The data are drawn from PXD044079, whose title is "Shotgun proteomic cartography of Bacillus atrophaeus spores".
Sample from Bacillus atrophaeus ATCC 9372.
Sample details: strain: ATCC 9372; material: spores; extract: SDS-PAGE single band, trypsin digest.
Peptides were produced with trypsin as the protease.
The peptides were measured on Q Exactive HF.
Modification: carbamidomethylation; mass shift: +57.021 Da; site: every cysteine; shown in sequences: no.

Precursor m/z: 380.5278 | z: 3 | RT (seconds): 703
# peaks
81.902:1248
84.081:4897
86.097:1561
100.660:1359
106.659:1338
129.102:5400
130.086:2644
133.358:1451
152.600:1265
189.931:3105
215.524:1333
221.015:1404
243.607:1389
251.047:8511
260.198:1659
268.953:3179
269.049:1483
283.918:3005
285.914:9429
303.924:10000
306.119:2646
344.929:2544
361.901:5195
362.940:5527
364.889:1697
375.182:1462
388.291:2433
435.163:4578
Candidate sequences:
1. EGHEPSDKLK - 60%
Interpreted peaks:
- 84.081: imm. K-NH3
- 86.097: imm. L/I
- 129.102: y1-H2O
- 130.086: y1-NH3
- 260.198: y2
- 306.119: b3-H2O
- 388.291: y3
- 435.163: b4-H2O